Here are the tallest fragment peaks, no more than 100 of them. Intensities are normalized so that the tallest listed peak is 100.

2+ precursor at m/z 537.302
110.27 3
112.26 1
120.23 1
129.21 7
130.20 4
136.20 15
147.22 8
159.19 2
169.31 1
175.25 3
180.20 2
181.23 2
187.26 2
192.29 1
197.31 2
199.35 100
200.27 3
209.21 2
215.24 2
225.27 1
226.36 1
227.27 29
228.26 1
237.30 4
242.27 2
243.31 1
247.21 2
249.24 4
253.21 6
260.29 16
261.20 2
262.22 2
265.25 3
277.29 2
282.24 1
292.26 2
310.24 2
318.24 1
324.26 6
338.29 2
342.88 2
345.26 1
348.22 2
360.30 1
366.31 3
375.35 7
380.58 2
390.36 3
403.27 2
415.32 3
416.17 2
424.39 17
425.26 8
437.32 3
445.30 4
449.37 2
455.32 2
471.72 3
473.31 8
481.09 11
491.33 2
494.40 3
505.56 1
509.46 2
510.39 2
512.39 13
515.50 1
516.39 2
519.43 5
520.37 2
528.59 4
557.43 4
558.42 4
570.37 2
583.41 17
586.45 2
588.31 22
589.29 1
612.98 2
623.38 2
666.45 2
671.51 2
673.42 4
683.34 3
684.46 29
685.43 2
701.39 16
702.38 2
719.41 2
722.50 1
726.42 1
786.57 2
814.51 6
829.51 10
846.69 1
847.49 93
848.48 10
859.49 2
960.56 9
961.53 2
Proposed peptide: LIYTAHDLK
P(correct): 99%
Modified residues: none; Molecular formula: C50H80N12O14; Theoretical neutral mass: 1072.5917 Da; Intensity explained: 68%; Bonds covered: 8 of 8; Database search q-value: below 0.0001; Order taken from the database: none
Assigned peaks:
m/z 110.27: imm(H)
m/z 129.21: y(1)-H2O
m/z 136.20: imm(Y)
m/z 147.22: y(1)
m/z 199.35: a(2)
m/z 209.21: b(2)-H2O
m/z 227.27: b(2)
m/z 242.27: y(2)-H2O
m/z 260.29: y(2)
m/z 375.35: y(3)
m/z 390.36: b(3)
m/z 424.39: y(7)^2
m/z 473.31: b(4)-H2O
m/z 481.09: y(8)^2
m/z 491.33: b(4)
m/z 494.40: y(4)-H2O
m/z 512.39: y(4)
m/z 583.41: y(5)
m/z 666.45: y(6)-H2O
m/z 684.46: y(6)
m/z 685.43: y(6) 13C
m/z 814.51: b(7)
m/z 829.51: y(7)-H2O
m/z 847.49: y(7)
m/z 848.48: y(7) 13C
m/z 960.56: y(8)
m/z 961.53: y(8) 13C

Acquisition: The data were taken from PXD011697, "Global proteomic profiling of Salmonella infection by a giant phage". This one is from Salmonella phage SPN3US. The digestion used trypsin. The experiment used Orbitrap Fusion Lumos as its mass spectrometer. Fragments were measured at unit resolution, so match them within 0.5 m/z.